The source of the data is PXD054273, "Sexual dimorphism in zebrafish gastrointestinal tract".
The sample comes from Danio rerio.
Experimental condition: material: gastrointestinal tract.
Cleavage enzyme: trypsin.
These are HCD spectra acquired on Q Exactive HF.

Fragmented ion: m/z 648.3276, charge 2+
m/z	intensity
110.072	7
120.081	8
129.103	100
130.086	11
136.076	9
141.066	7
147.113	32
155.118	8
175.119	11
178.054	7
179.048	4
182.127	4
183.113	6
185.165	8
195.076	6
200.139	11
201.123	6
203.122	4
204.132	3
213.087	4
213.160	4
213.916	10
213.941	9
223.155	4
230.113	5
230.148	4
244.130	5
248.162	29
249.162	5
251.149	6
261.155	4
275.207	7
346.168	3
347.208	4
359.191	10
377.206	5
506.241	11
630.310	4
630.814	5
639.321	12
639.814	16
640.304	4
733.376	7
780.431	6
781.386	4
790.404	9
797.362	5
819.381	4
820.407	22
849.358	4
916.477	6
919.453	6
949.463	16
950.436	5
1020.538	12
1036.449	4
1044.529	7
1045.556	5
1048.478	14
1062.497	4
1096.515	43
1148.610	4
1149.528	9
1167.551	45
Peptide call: KAFESNIEETK, 99%
PTMs: none; Molecular formula: C56H90N14O21; Calculated mass: 1294.6405 Da; Precursor error: +0.1 ppm; Matched intensity: 66%; Backbone bonds with an ion: 9 of 10; Protein match: Apolipoprotein A-Ia (apoa1a, O42363); Residues: 170-180; Protein's organism: Danio rerio; Measured neutral mass: 1294.641 Da
Fragment annotation: 120.081 = imm F, 129.103 = y1-H2O, 130.086 = y1-NH3, 147.113 = y1, 182.127 = b2-H2O, 183.113 = b2-NH3, 200.139 = b2, 230.148 = y2-H2O, 248.162 = y2, 347.208 = b3, 359.191 = y3-H2O, 377.206 = y3, 506.241 = y4, 639.321 = precursor-H2O 2+, 639.814 = precursor-NH3 2+, 733.376 = y6, 790.404 = b7, 820.407 = y7, 919.453 = b8, 949.463 = y8, 1048.478 = b9, 1096.515 = y9, 1149.528 = b10, 1167.551 = y10